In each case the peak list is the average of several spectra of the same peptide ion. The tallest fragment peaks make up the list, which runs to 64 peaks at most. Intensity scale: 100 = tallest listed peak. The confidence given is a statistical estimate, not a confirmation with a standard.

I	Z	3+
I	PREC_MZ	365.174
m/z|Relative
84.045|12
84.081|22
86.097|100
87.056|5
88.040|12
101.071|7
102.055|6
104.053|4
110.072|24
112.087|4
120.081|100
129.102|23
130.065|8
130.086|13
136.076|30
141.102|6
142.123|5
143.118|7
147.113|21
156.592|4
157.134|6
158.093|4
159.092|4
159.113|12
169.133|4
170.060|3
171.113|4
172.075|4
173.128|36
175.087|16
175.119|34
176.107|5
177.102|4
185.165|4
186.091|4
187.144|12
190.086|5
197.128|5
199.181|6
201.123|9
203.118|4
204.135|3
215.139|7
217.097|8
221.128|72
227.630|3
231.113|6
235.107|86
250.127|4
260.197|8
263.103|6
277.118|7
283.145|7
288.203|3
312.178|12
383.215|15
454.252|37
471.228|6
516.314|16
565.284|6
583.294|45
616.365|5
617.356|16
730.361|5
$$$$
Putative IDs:
#1 DFTFEAAHR (prob. 99%)
Mods: none
Molecular formula: C49H68N14O15
Explained intensity: 44%
Bond coverage: 7 of 8
Protein's organism: Escherichia coli
Annotated peaks:
175.12	y1
312.18	y2
156.59	y2^2
383.22	y3
454.25	y4
227.63	y4^2
583.29	y5
730.36	y6
263.10	b2
158.09	y1-NH3
565.28	y5-H2O
283.15	y5-H2O^2
88.04	a1
235.11	a2
277.12	int. FE
84.05	E-H2O immonium
102.06	E immonium
110.07	H immonium
112.09	R-NH3 immonium
120.08	F immonium

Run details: The origin of the sample is Escherichia coli. The fragmentation method was HCD.